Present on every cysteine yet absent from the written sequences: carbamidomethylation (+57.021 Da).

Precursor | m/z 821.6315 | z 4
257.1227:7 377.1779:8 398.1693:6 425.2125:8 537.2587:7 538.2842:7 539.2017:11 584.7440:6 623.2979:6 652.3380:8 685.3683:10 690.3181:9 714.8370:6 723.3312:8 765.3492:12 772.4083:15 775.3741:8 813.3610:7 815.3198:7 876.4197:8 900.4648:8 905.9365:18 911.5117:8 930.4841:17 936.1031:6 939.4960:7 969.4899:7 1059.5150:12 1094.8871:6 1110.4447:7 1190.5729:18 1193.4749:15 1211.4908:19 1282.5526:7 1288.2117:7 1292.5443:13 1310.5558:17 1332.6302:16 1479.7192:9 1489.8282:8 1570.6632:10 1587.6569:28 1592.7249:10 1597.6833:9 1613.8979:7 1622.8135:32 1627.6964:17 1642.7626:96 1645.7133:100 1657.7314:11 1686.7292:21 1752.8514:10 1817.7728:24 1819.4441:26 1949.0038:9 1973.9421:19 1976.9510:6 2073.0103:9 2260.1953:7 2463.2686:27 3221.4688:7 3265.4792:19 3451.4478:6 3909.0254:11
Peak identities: 775.3741 (y6), 876.4197 (y7), 1190.5729 (y11), 652.3380 (y12++), 905.9365 (y17++), 1973.9421 (y18), 2073.0103 (y19), 1110.4447 (b10), 1211.4908 (b11), 1310.5558 (b12), 1587.6569 (b15), 1686.7292 (b16), 1817.7728 (b17), 1193.4749 (b11-H2O), 1292.5443 (b12-H2O)
Peptide call: M[Oxidation]NEPHYGHAGTVYGGVMYISGGITHDTFQK
Estimated probability: 0.90
Molecular formula: C145H211N39O45S2; Calculated monoisotopic mass: 3282.4863 Da; Explained intensity: 26%; Source protein: Kelch-like protein 13 (Klhl13, Q80TF4); Location: 473-502; Species: Mus musculus; Measured neutral mass: 3282.497 Da; Order not shown by the fragments: M1-G10, S20-I23, H25-K30

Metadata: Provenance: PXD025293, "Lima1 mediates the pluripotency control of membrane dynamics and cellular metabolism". The sample derives from Mus musculus. Peptides were generated by digestion with trypsin. Source instrument: timsTOF Pro. The peak lists were processed by MaxQuant, which moves fragments of known charge to their 1+ m/z.